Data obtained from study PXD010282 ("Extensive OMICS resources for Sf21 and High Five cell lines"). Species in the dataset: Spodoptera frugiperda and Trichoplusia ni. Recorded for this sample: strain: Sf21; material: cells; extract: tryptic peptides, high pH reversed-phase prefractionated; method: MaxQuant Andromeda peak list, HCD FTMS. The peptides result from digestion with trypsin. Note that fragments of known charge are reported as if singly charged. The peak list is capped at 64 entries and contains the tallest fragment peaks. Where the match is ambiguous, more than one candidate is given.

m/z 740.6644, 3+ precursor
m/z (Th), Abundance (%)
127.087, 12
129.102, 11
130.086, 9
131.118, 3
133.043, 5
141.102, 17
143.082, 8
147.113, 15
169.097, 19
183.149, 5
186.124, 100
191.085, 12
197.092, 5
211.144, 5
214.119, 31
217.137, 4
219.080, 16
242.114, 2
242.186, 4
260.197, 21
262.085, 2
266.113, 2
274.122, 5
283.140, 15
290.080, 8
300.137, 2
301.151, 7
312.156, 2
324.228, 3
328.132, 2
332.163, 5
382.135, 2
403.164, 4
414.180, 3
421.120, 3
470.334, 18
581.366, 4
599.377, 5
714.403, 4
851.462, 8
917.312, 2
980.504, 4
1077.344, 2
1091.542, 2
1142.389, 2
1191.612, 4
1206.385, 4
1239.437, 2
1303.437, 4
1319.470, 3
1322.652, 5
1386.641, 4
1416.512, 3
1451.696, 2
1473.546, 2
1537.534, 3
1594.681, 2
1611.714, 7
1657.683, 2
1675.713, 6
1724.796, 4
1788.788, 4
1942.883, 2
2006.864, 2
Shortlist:
  NVSMLC[+57.0215]EMM[+15.9949]QEHDEPILK: tentative, 50%
  NVSMLC[+57.0215]EM[+15.9949]MQEHDEPILK: tentative, 45%
Observed mass: 2218.971 Da
Fragment annotation, taking the likeliest candidate: 129.102 = y1-18; 130.086 = y1-17; 133.043 = imm(C(cam)); 147.113 = y1; 183.149 = internal PI-28; 186.124 = a2; 191.085 = internal SM-28; 197.092 = b2-17; 211.144 = internal PI; 214.119 = b2; 219.080 = internal SM; 242.186 = y2-18; 260.197 = y2; 262.085 = internal C[+57.0215]E-28; 274.122 = internal LC[+57.0215]; 283.140 = b3-18; 290.080 = internal C[+57.0215]E; 301.151 = b3; 324.228 = internal PIL; 332.163 = internal SML; 382.135 = internal EHD; 403.164 = internal LC[+57.0215]E; 414.180 = b4-18; 421.120 = internal C[+57.0215]EM; 470.334 = y4; 581.366 = y5-18; 599.377 = y5; 714.403 = y6; 851.462 = y7; 980.504 = y8; 1091.542 = y9-17; 1386.641 = y11; 1611.714 = y13-64; 1675.713 = y13; 1724.796 = y14-64; 1788.788 = y14; 1942.883 = y16-64; 2006.864 = y16